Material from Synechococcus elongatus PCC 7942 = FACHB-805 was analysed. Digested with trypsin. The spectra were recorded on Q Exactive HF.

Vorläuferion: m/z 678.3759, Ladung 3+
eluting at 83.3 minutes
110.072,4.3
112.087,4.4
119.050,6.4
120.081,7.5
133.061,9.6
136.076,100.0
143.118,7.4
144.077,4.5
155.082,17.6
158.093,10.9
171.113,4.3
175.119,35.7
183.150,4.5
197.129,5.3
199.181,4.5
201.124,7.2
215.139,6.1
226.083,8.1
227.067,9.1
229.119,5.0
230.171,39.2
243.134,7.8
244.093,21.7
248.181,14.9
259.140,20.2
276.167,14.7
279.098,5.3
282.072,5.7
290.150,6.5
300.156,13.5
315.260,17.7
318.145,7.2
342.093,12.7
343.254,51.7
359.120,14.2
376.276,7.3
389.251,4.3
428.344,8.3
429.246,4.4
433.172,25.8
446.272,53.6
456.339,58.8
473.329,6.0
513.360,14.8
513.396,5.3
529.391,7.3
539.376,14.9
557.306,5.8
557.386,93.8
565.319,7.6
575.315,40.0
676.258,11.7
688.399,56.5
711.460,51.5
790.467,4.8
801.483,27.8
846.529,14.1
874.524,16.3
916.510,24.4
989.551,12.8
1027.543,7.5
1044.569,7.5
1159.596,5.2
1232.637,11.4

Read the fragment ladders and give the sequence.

For the precursor at m/z 678.3759 in charge state 3+, the neutral mass is 2032.106 Da.

y-ion ladder, read starting at the C-terminus, from H2O plus a proton (19.018):
y1 175.119: +156.101 = R
y2 276.167: +101.048 = T
y3 389.251: +113.084 = L/I
y4 446.272: +57.021 = G
y5 575.315: +129.043 = E
y6 688.399: +113.084 = L/I
y7 801.483: +113.084 = L/I
y8 916.510: +115.027 = D
y9 1044.569: +128.059 = Q
y10 1159.596: +115.027 = D
Difference between MH+ and the last y ion: 873.52 = an unassigned stretch

b ions in order from the N-terminus, measured from a proton (1.007):
b1 343.254: +342.247 = L/I with the terminal +229.16
b2 456.339: +113.085 = L/I
b3 557.386: +101.047 = T
b5 711.460: +154.074 = a gap that could be G + P
b6 874.524: +163.064 = Y
b7 989.551: +115.027 = D
b9 1232.637: +243.086 = a gap that could be D + Q, or E + N, or G + W

Putting the steps together: [+229.1629]-LLT<154.074>YDQDLLEGLTR. This is not a full sequence. Each L may be isoleucine.

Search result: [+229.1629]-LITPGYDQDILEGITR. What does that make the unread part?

PG weighs 154.074, for the gap of 154.074.
Whole peptide: calculated 2032.104 Da, measured 2032.106.

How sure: almost certain, 99%
Fragment annotation: 175.119 is y1, 276.167 is y2, 389.251 is y3, 446.272 is y4, 575.315 is y5, 688.399 is y6, 801.483 is y7, 916.510 is y8, 1044.569 is y9, 1159.596 is y10, 343.254 is b1, 456.339 is b2, 557.386 is b3, 711.460 is b5, 874.524 is b6, 989.551 is b7, 1232.637 is b9, 158.093 is y1-NH3, 259.140 is y2-NH3, 429.246 is y4-NH3, 557.306 is y5-H2O, 1027.543 is y9-NH3, 539.376 is b3-H2O, 315.260 is a1, 428.344 is a2, 529.391 is a3, 846.529 is a6, 143.118 is internal-GI-CO, 155.082 is internal-PG, 171.113 is internal-GI, 197.129 is internal-IT-H2O, 201.124 is internal-DI-CO, 215.139 is internal-IT, 229.119 is internal-DI, 243.134 is internal-LE, 244.093 is internal-DQ, 279.098 is internal-YD, 300.156 is internal-LEG, 318.145 is internal-PGY, 359.120 is internal-DQD, 433.172 is internal-PGYD, 676.258 is internal-PGYDQD, 112.087 is imm(R-NH3), 136.076 is imm(Y), 230.171 is cleaved tag